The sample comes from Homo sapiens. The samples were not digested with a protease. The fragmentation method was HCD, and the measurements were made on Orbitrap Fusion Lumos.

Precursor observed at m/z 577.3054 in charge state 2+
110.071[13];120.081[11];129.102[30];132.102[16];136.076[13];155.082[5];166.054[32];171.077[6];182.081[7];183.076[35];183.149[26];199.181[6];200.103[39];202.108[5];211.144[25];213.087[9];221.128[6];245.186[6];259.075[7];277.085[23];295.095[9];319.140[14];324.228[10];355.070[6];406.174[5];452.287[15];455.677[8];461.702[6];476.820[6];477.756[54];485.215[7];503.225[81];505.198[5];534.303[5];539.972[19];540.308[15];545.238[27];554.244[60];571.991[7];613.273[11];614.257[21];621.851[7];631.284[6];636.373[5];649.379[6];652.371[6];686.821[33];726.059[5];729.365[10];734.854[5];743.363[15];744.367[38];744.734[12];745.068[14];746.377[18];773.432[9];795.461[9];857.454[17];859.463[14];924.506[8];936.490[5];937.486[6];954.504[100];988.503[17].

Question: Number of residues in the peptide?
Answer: 10 amino acid residues.

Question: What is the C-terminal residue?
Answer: Tyrosine, i.e. Y.

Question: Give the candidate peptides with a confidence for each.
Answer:
- AQPLLQPSHY | 99%

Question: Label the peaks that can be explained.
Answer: 954.504 is y8, 503.225 is y4, 477.756 is y8 2+, 200.103 is b2, 744.367 is y6, 183.076 is b2-NH3, 183.149 is int(PL-CO), 211.144 is int(PL), 614.257 is y5-NH3, 857.454 is y7, 452.287 is int(QPLL), 319.140 is y2, 110.071 is H immonium, 136.076 is Y immonium, 613.273 is y5-H2O, 324.228 is int(PLL), 485.215 is y4-H2O, 182.081 is y1, 631.284 is y5, 937.486 is y8-NH3, 636.373 is int(PLLQPS), 406.174 is y3, 936.490 is y8-H2O

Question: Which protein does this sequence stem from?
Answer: Signal transducer and activator of transcription 6 (STAT6, P42226), residues 820 to 829.

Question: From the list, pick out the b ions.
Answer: b2.